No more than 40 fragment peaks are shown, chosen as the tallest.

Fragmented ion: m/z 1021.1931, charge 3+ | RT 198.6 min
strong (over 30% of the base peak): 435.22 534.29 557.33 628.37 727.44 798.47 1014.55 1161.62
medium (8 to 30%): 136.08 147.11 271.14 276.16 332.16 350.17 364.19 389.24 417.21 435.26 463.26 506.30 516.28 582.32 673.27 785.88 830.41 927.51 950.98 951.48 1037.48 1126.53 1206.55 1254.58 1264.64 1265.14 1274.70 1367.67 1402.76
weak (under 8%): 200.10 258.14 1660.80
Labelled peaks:
y1 147.11
y2 276.16
y3 389.24
y5 557.33
y6 628.37
y7 727.44
y8 798.47
y9 927.51
y10 1014.55
y11 1161.62
y12 1274.70
y13 1402.76
y24(2+) 1264.64
b3 350.17
b4 463.26
b5 534.29
b11 1206.55
y2-H2O 258.14
b3-H2O 332.16
b5-H2O 516.28
a4 435.26
a5 506.30
internal AQ 200.10
internal AAQ 271.14
internal SYL 364.19
internal SYLA 435.22
internal PLTAAQ 582.32
internal PESEET 673.27
imm. Y 136.08
y24(2+)+i 1265.14
Call: VSYLAPESEETPLTAAQLFSEAVAPAIEK 0.99
Calculated monoisotopic mass: 3060.5543 Da
Error: +1.0 ppm
Explained intensity: 86%
Bonds covered: 16 of 28
Protein match: Large ribosomal subunit protein mL41 (MRPL41, Q8IXM3)
Protein positions: 74-102
Species: Homo sapiens
Residues the ladder does not order: V1-Y3, P6-T11, P12-A16, P25-A26

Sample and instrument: Sampled organism(s): Homo sapiens. Experimental condition: material: cells; strain: 143B.TK- and its rho0 derivative (mixed); method: SILAC labelling, Q Exactive; silac mix: rho0 cells versus parental 143B.TK- cells. Acquired with HCD fragmentation.